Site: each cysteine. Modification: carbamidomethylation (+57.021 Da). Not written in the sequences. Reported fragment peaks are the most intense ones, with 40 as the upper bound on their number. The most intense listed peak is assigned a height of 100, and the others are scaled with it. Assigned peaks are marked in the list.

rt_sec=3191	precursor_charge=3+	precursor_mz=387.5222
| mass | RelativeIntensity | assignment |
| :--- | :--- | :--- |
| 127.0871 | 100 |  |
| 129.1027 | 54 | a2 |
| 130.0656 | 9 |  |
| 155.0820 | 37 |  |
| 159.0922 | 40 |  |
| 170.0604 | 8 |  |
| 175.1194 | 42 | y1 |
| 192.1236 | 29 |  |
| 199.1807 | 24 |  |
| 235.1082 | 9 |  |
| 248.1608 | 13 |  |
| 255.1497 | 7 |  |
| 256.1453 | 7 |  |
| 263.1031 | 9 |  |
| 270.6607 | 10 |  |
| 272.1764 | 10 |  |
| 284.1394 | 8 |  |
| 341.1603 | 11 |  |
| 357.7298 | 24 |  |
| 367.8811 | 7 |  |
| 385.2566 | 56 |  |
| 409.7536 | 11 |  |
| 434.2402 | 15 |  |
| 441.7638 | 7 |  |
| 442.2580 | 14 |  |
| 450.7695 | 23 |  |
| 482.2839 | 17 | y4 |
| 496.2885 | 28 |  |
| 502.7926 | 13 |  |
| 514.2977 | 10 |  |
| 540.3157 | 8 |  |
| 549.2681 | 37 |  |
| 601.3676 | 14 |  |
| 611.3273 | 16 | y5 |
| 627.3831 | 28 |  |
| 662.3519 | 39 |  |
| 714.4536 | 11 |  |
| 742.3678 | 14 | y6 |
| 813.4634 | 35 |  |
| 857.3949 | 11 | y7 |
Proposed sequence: GVFDMEAVHR
Estimated probability: 99%
PTMs: none | Molecular formula: C50H77N15O15S | Monoisotopic mass: 1159.5444 Da | Intensity explained: 18% | Protein match: Glycoside hydrolase (CHLRE_03g171050v5, A0A2K3DX29) | Residues: 105-114 | Taxon: Chlamydomonas reinhardtii | Order not fixed by the main ion series: G1-F3, A7-H9

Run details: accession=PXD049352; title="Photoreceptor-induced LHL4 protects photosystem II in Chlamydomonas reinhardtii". Derived from Chlamydomonas reinhardtii. Peptides were produced with trypsin as the protease. For these measurements the instrument was Orbitrap Exploris 480.